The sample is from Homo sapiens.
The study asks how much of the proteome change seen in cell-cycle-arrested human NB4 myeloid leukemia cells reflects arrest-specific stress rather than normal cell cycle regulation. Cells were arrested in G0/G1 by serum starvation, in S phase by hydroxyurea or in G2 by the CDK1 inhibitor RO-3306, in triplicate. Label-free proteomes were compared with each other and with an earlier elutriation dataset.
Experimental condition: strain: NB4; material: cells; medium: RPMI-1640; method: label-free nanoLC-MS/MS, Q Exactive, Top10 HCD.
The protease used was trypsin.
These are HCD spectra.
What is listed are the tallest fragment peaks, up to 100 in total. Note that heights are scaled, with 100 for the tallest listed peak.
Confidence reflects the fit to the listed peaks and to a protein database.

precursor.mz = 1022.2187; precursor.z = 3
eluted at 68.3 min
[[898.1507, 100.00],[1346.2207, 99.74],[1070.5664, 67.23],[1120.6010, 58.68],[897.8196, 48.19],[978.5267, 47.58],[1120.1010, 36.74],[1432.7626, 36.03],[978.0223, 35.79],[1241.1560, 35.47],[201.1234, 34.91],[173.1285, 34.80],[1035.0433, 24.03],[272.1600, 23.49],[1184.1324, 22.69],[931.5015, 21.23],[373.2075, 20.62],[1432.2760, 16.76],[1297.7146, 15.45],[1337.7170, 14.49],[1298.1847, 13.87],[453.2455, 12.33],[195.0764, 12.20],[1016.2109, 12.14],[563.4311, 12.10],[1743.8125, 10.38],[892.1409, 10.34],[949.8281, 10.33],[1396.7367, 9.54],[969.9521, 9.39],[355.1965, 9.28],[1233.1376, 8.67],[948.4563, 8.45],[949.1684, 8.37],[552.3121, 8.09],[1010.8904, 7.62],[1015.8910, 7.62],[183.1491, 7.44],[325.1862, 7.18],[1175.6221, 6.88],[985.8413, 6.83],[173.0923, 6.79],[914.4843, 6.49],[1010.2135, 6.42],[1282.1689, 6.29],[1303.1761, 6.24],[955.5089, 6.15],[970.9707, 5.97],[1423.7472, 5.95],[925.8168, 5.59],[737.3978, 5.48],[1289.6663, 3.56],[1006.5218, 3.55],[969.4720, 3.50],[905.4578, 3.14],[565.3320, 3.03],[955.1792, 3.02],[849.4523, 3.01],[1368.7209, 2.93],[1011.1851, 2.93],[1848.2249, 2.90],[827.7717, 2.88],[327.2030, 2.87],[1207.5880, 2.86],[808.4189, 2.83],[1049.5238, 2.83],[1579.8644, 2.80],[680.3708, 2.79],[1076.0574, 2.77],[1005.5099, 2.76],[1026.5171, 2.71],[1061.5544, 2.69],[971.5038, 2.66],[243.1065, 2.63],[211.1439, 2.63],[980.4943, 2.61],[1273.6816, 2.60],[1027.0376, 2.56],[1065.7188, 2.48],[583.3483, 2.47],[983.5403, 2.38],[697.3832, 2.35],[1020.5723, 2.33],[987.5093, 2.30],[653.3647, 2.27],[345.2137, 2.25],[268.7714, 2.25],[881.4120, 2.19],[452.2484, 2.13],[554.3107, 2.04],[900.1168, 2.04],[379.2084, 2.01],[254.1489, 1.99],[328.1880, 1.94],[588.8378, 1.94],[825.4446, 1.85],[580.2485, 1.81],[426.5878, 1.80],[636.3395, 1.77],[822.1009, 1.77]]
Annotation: 978.0223 (y18++); 1035.0433 (y19++); 1070.5664 (y20++); 1120.1010 (y21++); 1184.1324 (y22++); 1241.1560 (y23++); 1297.7146 (y24++); 1346.2207 (y25++); 1396.7367 (y26++); 931.5015 (y26+++); 1432.2760 (y27++); 955.1792 (y27+++); 201.1234 (b2); 272.1600 (b3); 373.2075 (b4); 583.3483 (b6); 697.3832 (b7); 825.4446 (b8); 1026.5171 (y19-NH3++); 1061.5544 (y20-H2O++); 1175.6221 (y22-NH3++); 1337.7170 (y25-NH3++); 1423.7472 (y27-NH3++); 254.1489 (b3-H2O); 355.1965 (b4-H2O); 452.2484 (b5-H2O); 565.3320 (b6-H2O); 680.3708 (b7-NH3); 808.4189 (b8-NH3); 978.5267 (b10-NH3); 173.1285 (a2); 345.2137 (a4); 1015.8910 (p-H2O+++); 1016.2109 (p-NH3+++); 173.0923 (internal AT); 183.1491 (internal PL-CO); 211.1439 (internal PL); 243.1065 (internal NQ); 325.1862 (internal PLN); 327.2030 (internal VVQ); 328.1880 (internal EVV); 453.2455 (internal PLNQ); 552.3121 (internal PLNQV); 955.5089 (y27+++ isotope); 1120.6010 (y21++ isotope)
Best hit: TVATPLNQVANPNSAIFGGARPREEVVQK via the M+1 peak [probable, 90%]
PTMs: none
Formula: C133H219N41O42
Explained intensity: 64%
Bonds covered: 10 of 28
Observed mass: 3063.634 Da (M+1 peak)
Stretches of unproven order: T1-V2, P12-K29